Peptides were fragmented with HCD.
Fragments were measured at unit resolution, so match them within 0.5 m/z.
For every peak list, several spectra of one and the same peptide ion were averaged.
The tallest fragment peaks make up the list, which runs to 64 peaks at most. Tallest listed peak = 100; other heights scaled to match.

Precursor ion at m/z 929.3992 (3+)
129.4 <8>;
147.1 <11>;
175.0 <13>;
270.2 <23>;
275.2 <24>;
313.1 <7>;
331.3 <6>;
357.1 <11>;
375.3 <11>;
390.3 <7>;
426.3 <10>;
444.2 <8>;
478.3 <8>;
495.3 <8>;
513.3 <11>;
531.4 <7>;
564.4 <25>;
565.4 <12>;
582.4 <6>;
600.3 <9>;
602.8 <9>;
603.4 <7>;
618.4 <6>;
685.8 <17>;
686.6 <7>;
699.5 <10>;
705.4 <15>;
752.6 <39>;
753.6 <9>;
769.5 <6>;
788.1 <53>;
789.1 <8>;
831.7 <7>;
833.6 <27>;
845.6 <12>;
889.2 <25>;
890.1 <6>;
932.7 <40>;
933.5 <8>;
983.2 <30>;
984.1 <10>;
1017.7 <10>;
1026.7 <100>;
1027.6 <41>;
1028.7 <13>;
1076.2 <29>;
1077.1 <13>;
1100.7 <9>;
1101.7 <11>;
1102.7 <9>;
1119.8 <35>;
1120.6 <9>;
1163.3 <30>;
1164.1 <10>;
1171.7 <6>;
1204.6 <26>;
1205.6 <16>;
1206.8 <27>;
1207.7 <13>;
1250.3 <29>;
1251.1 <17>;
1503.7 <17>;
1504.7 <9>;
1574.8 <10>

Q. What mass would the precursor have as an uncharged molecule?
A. With 1.00728 as the proton mass, (m/z − 1.00728) × 3 = 2785.176 Da.

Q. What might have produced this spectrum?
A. SSLSSSSVSTSSDAPSDGGGGRDGEEDGAK
Posterior probability: 99%
Not ruled out: none in contention

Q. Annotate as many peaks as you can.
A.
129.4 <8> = n/a;
147.1 <11> = y(1) or a(2);
175.0 <13> = b(2);
270.2 <23> = b(3)-H2O;
275.2 <24> = y(3);
313.1 <7> = n/a;
331.3 <6> = n/a;
357.1 <11> = n/a;
375.3 <11> = b(4);
390.3 <7> = y(4);
426.3 <10> = n/a;
444.2 <8> = b(5)-H2O;
478.3 <8> = n/a;
495.3 <8> = n/a;
513.3 <11> = n/a;
531.4 <7> = b(6)-H2O;
564.4 <25> = n/a;
565.4 <12> = n/a;
582.4 <6> = n/a;
600.3 <9> = n/a;
602.8 <9> = y(13)++;
603.4 <7> = n/a;
618.4 <6> = b(7)-H2O;
685.8 <17> = n/a;
686.6 <7> = n/a;
699.5 <10> = n/a;
705.4 <15> = y(7);
752.6 <39> = y(16)++;
753.6 <9> = n/a;
769.5 <6> = n/a;
788.1 <53> = y(17)++;
789.1 <8> = n/a;
831.7 <7> = n/a;
833.6 <27> = n/a;
845.6 <12> = y(18)++;
889.2 <25> = y(19)++;
890.1 <6> = n/a;
932.7 <40> = y(20)++;
933.5 <8> = n/a;
983.2 <30> = y(21)++;
984.1 <10> = n/a;
1017.7 <10> = n/a;
1026.7 <100> = y(22)++;
1027.6 <41> = n/a;
1028.7 <13> = n/a;
1076.2 <29> = y(23)++;
1077.1 <13> = n/a;
1100.7 <9> = n/a;
1101.7 <11> = n/a;
1102.7 <9> = n/a;
1119.8 <35> = y(24)++;
1120.6 <9> = n/a;
1163.3 <30> = y(25)++;
1164.1 <10> = n/a;
1171.7 <6> = n/a;
1204.6 <26> = y(13);
1205.6 <16> = y(13) 13C;
1206.8 <27> = y(26)++;
1207.7 <13> = n/a;
1250.3 <29> = y(27)++;
1251.1 <17> = n/a;
1503.7 <17> = y(16);
1504.7 <9> = y(16) 13C;
1574.8 <10> = y(17)

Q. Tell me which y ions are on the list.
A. y3, y4, y7, y13, y16, y17, y18, y19, y20, y21, y22, y23, y24, y25, y26 and y27.

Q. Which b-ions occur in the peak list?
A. b2 and b4.

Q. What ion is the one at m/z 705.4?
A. Peak at m/z 705.4, assigned y(7): the last 7 residues (GEEDGAK), charge 1+.

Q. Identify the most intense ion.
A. m/z 1026.7 is y(22)++: the last 22 residues (STSSDAPSDGGGGRDGEEDGAK), charge 2+.